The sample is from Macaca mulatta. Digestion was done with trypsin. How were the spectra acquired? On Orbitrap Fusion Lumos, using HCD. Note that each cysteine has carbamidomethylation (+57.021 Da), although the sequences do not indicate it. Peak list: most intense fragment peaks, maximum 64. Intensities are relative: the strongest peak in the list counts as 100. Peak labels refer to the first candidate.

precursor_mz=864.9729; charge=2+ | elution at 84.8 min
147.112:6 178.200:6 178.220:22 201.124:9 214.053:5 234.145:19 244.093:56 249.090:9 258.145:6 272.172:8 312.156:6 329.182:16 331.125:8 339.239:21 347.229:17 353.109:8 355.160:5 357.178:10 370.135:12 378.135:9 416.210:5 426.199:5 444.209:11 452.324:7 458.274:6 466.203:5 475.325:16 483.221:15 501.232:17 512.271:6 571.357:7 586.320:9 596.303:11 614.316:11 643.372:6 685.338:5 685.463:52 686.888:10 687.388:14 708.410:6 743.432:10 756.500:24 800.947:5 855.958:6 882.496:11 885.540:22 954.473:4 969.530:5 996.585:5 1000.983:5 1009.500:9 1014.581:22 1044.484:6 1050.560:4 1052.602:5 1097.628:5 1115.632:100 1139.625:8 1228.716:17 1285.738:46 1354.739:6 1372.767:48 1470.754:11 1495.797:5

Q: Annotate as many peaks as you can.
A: y1 (147.112), y2 (234.145), y3 (347.229), y4 (475.325), y6 (685.463), y7 (756.500), y8 (885.540), y9 (1014.581), y10 (1115.632), y11 (1228.716), y12 (1285.738), y12^2 (643.372), y13 (1372.767), y13^2 (686.888), y14^2 (743.432), y15^2 (800.947), b3 (244.093), b4 (357.178), b5 (444.209), b6 (501.232), b7 (614.316), b11 (1044.484), b15 (1495.797), y10-18 (1097.628), b5-18 (426.199), b6-18 (483.221), b7-18 (596.303), a4 (329.182), a7 (586.320), internal-LS (201.124), internal-LSG (258.145), internal-PLK (339.239), internal-PLKL (452.324), y13^2+i (687.388)

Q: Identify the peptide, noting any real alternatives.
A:
1. GADLSGITEEAPLKLSK, 0.99

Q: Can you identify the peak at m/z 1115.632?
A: What appears at m/z 1115.632 is y10, namely the last 10 residues (TEEAPLKLSK), charge 1+.

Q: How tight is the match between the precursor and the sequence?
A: Taking 864.9725 as the calculated m/z, the error equals +0.4 ppm.